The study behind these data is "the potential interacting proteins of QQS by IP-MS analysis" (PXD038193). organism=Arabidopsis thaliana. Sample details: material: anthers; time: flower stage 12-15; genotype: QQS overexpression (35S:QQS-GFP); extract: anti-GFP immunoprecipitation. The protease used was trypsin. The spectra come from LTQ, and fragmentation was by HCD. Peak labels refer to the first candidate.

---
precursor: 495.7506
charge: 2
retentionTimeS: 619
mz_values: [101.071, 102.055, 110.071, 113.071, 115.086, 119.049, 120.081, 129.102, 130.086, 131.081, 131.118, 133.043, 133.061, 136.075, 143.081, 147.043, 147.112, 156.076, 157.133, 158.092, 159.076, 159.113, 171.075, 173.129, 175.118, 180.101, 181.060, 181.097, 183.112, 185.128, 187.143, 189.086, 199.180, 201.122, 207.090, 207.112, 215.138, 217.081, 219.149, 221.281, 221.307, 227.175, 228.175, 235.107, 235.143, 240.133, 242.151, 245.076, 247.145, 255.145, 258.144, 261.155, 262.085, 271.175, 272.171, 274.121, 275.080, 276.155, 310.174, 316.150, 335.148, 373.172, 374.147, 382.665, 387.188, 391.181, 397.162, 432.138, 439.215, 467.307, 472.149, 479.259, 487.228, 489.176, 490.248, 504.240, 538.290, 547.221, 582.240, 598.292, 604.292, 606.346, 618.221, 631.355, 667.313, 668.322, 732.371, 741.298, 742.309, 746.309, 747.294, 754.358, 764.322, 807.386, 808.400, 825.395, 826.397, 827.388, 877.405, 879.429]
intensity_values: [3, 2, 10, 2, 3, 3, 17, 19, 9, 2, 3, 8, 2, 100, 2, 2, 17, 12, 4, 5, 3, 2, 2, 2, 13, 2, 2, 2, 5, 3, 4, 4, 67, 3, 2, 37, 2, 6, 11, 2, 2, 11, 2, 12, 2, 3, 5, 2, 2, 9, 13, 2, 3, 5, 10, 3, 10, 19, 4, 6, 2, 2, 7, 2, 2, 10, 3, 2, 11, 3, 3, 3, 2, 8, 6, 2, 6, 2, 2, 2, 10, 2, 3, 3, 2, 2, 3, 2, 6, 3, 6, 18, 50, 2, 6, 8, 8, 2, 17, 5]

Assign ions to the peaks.
147.112: y1 +K, 276.155: y2 +E, 391.181: y3 +D, 490.248: y4 +V, 604.292: y5 +N, 764.322: y6 +C[+57.0215], 382.665: y6^2, 877.405: y7 +I, 227.175: b2 +II, 129.102: y1-18, 130.086: y1-17, 258.144: y2-18, 373.172: y3-18, 746.309: y6-18, 747.294: y6-17, 199.180: a2, 374.147: internal C[+57.0215]NV, 489.176: internal C[+57.0215]NVD, 102.055: Imm-E, 133.043: Imm-C(cam)

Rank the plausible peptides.
1. IIC[+57.0215]NVDEK	confident, 99%

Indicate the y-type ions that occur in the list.
y1, y2, y3, y4, y5, y6 and y7.

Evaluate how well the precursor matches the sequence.
The m/z should be 495.7499 in theory, so the error is +1.5 ppm.

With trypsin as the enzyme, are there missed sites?
Missed cleavages: none.